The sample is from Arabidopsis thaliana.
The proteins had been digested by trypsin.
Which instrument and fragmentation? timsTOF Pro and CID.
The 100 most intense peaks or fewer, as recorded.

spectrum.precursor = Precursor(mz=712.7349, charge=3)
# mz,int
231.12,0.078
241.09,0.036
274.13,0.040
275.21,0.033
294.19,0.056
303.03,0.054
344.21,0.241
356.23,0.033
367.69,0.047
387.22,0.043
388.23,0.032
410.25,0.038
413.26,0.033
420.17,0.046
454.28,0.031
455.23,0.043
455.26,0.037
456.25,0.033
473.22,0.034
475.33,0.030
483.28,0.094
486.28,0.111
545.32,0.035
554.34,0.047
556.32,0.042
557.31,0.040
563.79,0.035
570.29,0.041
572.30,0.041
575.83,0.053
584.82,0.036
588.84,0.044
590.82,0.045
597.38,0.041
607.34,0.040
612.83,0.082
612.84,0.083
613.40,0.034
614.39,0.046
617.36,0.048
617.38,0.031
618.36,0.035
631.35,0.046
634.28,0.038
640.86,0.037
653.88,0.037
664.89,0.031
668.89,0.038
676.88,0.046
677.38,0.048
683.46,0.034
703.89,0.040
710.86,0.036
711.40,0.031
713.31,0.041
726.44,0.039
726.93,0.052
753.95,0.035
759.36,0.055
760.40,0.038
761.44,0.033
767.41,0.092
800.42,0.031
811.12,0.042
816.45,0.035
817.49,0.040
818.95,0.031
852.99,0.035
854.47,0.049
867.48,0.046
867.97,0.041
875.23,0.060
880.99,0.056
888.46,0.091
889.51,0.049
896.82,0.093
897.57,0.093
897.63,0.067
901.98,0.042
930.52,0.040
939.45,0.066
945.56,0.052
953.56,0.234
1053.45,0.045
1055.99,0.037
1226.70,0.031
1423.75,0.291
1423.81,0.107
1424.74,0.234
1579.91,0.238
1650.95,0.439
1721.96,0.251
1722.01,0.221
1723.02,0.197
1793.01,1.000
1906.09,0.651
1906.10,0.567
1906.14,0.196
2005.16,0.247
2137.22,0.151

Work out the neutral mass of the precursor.
Using (m/z − 1.00728) × 3, the mass is 2135.183 Da.

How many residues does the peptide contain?
Number of residues: 20.

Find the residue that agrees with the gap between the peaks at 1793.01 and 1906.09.
Gap of 113.08 observed, consistent with residue mass 113.08 for leucine or isoleucine (L/I).

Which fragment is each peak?
275.21: y2 +KK
612.83: y10(2+)
676.88: y11(2+) +K
1579.91: y14 +GAV
1650.95: y15 +A
1721.96: y16 +A
1793.01: y17 +A
1906.09: y18 +I
953.56: y18(2+)
2005.16: y19 +V
231.12: b2 +MV
344.21: b3 +I
486.28: b5 +AA
703.89: b14(2+)
852.99: y16-17(2+)
356.23: int(QVK)
456.25: int(VVEQ)
677.38: y11(2+) M+1

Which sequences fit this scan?
MVIAAAGAVKHEEVVEQVKK
Conf.: 0.99

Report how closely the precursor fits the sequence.
Expected m/z 712.7330; deviation +2.6 ppm.

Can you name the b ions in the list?
b2, b3, b5 and b14.